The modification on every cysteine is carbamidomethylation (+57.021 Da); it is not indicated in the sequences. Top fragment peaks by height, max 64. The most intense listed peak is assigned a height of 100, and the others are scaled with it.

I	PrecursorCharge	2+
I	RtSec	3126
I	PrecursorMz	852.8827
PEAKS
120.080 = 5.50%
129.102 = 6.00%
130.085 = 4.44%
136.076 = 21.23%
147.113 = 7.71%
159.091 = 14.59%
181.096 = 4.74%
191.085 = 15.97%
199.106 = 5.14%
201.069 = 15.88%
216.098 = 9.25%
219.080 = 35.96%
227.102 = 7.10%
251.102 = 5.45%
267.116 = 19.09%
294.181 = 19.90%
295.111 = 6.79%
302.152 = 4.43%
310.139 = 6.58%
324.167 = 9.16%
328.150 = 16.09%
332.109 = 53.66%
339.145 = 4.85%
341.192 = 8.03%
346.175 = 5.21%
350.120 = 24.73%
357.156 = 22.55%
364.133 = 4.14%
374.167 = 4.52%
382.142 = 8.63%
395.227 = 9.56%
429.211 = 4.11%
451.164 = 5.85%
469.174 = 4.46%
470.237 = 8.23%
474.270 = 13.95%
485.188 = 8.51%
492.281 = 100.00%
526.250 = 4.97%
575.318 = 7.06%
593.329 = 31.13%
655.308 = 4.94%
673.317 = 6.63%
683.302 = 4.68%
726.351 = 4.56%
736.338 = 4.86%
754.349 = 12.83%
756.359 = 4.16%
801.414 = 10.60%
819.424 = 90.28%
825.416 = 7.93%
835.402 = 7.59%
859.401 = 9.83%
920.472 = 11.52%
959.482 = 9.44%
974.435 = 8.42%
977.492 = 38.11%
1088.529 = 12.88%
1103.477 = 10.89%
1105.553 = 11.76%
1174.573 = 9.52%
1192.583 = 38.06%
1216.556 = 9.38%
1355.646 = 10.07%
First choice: MSMYSQGTPETPTFK
Match confidence: very strong, 99%
Alternative assignments: none
Mods: none | Theoretical neutral mass: 1703.7535 Da | Mass error: -1.6 ppm | Cleavages seen: 12 of 14 | Order taken from the database: M1-S2, P9-E10
Identified fragments: 120.08 = Imm-F, 129.10 = y1-H2O+, 130.09 = y1-NH3+, 136.08 = Imm-Y, 147.11 = y1+, 181.10 = internal-TP-H2O, 191.09 = a2+, 199.11 = internal-TP, 201.07 = b2-H2O+, 216.10 = internal-SQ, 219.08 = b2+, 227.10 = internal-PE, 251.10 = internal-YS, 267.12 = internal-MY-CO, 294.18 = y2+, 295.11 = internal-MY, 310.14 = internal-TPE-H2O, 328.15 = internal-TPE, 332.11 = b3-H2O+, 346.18 = internal-PTF, 350.12 = b3+, 364.13 = internal-SMY-H2O, 374.17 = internal-SQGT, 382.14 = internal-SMY, 395.23 = y3+, 469.17 = internal-SMYS, 474.27 = y4-H2O+, 492.28 = y4+, 526.25 = internal-PETPT, 575.32 = y5-H2O+, 593.33 = y5+, 673.32 = internal-PETPTF, 801.41 = y7-H2O+, 819.42 = y7+, 920.47 = y8+, 959.48 = y9-H2O+, 977.49 = y9+, 1088.53 = y10-NH3+, 1105.55 = y10+, 1174.57 = y11-H2O+, 1192.58 = y11+, 1355.65 = y12+

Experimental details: The sample comes from Homo sapiens. Sample conditions: clinical group: histologically normal; time: adult; material: B cells; extract: basic reversed-phase peptide fractionation; method: basic reversed-phase fractionation, LTQ Orbitrap Elite; fraction: 09. Digestion of the proteins employed trypsin. Fragmentation mode: HCD.